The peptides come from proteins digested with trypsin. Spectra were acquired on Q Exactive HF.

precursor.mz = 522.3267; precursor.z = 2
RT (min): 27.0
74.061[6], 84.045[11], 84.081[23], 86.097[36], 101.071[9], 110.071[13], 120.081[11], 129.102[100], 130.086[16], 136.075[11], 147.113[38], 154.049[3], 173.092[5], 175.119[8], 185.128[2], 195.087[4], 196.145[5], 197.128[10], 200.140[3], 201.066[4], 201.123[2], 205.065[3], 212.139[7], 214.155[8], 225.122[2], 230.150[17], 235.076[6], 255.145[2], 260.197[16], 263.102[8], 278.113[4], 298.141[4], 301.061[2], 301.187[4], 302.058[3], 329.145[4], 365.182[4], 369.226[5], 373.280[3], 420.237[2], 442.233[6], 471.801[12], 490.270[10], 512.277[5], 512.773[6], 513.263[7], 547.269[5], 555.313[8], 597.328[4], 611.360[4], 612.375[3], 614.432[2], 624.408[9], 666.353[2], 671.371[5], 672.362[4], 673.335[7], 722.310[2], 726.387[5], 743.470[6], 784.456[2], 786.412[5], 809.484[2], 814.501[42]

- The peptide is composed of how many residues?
  9 residues in total.

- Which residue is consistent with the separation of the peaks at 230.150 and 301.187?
  A difference of 71.037 is observed; it matches alanine (A), residue mass 71.037.

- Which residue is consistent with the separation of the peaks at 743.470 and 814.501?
  The difference is 71.031, which corresponds to alanine (A), residue mass 71.037.

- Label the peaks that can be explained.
  147.113 y1 +K, 260.197 y2 +I, 373.280 y3 +I, 743.470 y6 +EQL, 814.501 y7 +A, 471.801 y8^2+ +K, 230.150 b2 +TK, 301.187 b3 +A, 671.371 b6 +EQL, 784.456 b7 +I, 129.102 y1-H2O, 130.086 y1-NH3, 212.139 b2-H2O, 74.061 a1, 329.145 AEQ internal, 84.045 imm(E-H2O), 84.081 imm(K-NH3), 86.097 imm(L/I), 101.071 imm(Q)

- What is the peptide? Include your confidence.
  TKAEQLIIK
Match confidence: firm, 99%

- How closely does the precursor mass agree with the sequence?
  The theoretical value, m/z 522.3266, yields a relative error of +0.2 ppm.